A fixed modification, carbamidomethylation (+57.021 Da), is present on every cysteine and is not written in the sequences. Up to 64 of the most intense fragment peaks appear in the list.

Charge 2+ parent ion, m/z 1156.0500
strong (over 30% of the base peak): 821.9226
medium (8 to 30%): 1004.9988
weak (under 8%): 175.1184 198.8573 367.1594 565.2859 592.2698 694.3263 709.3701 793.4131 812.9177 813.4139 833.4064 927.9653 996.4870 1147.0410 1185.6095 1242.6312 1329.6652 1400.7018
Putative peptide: [+42.0106]-MEPGPDGPAASGPAAIREGWFR
Confidence: 0.90
Molecular formula: C102H151N29O31S
Monoisotopic mass: 2310.0852 Da
Precursor error: +0.1 ppm
Organism: Homo sapiens
Neutral mass: 2310.085 Da
Residues the ladder does not order: M1-E2, P3-G4, P5-D6, P8-A9, A10-R17, G19-F21
Ion assignments:
mz,ion
175.1184,y1
367.1594,internal PGPD
565.2859,y4
694.3263,y5
709.3701,y13++
793.4131,y15++
812.9177,y16-H2O++
813.4139,y16-NH3++
821.9226,y16++
833.4064,y6-NH3
927.9653,y18++
996.4870,y20-NH3++
1004.9988,y20++
1147.0410,parent-H2O++
1185.6095,y10-NH3
1242.6312,y11-NH3
1329.6652,y12-NH3
1400.7018,y13-NH3

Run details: Taxon: Homo sapiens. The sample: strain: HEK293; material: cells; extract: total proteome; method: SILAC labelling; fraction: 09. Cleavage enzyme: trypsin. Fragmentation: HCD.